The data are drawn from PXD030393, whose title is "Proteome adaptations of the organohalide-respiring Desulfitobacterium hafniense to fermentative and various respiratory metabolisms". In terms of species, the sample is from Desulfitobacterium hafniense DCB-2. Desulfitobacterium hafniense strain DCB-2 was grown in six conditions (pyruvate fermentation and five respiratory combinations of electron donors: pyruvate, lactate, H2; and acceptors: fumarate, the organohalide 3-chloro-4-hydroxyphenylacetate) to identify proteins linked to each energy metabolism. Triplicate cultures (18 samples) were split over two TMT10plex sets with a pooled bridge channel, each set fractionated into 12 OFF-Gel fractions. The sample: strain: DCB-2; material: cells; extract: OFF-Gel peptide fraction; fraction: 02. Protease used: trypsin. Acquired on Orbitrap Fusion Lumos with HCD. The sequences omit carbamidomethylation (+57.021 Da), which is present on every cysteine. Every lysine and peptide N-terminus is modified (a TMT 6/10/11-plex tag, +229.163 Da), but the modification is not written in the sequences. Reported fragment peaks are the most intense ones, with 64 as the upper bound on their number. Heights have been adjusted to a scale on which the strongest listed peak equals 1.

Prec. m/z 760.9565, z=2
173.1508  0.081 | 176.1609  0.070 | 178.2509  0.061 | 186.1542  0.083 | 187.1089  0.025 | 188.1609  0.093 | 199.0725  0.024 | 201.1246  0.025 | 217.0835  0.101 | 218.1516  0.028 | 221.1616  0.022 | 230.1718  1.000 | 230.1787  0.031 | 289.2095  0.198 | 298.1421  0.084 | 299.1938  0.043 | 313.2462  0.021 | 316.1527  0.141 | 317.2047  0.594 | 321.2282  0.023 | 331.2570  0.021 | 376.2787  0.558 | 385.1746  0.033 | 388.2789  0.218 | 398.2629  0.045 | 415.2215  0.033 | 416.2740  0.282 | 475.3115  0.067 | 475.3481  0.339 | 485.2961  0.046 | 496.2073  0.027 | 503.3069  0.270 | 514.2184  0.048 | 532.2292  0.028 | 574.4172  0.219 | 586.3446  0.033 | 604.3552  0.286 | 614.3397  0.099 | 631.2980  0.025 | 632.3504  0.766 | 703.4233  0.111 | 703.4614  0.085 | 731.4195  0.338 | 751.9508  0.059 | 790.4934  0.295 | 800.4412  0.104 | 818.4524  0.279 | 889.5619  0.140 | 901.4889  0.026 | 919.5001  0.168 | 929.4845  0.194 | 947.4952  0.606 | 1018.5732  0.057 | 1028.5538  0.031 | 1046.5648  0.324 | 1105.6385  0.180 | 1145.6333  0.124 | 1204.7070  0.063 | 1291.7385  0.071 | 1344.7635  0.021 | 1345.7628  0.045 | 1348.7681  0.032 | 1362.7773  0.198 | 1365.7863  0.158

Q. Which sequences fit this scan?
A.
  SVSEVSEVVK, 99%

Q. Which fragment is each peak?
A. 187.1089 is internal VS, 199.0725 is internal SE-H2O, 217.0835 is internal SE, 230.1718 is tag ion, 289.2095 is a(1), 298.1421 is internal VSE-H2O, 316.1527 is internal VSE, 317.2047 is b(1), 376.2787 is y(1), 388.2789 is a(2), 398.2629 is b(2)-H2O, 415.2215 is internal VSEV, 416.2740 is b(2), 475.3115 is a(3), 475.3481 is y(2), 485.2961 is b(3)-H2O, 503.3069 is b(3), 574.4172 is y(3), 604.3552 is a(4), 614.3397 is b(4)-H2O, 632.3504 is b(4), 703.4233 is a(5), 703.4614 is y(4), 731.4195 is b(5), 751.9508 is precursor-H2O^2, 790.4934 is y(5), 800.4412 is b(6)-H2O, 818.4524 is b(6), 889.5619 is y(6), 919.5001 is a(7), 929.4845 is b(7)-H2O, 947.4952 is b(7), 1018.5732 is a(8), 1028.5538 is b(8)-H2O, 1046.5648 is b(8), 1105.6385 is y(8), 1145.6333 is b(9), 1204.7070 is y(9)

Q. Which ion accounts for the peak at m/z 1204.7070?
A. Assignment for m/z 1204.7070: y(9), i.e. the last 9 residues (VSEVSEVVK), charge 1+.